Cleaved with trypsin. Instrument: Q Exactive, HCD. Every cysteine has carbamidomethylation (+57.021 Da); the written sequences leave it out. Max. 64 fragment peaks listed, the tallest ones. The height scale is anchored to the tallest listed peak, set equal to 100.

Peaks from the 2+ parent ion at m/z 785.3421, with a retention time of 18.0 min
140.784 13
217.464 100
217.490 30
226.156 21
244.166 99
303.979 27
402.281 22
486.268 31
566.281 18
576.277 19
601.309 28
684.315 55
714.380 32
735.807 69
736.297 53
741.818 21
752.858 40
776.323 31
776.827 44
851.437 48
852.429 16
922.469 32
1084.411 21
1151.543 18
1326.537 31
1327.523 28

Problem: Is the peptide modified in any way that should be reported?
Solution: No modifications to list.

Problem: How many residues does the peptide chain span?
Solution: It contains 14 residues.

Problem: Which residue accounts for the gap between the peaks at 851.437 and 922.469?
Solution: The step is 71.032; alanine (A) has residue mass 71.037 and matches it.

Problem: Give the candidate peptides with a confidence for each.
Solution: SDSENDAHLDNQPK [99%]

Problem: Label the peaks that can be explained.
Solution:
- 226.156: y2-H2O
- 244.166: y2
- 486.268: y4
- 576.277: y10 2+
- 684.315: y12 2+
- 714.380: y6
- 741.818: y13 2+
- 776.827: precursor-NH3 2+
- 851.437: y7
- 922.469: y8
- 1084.411: b10
- 1151.543: y10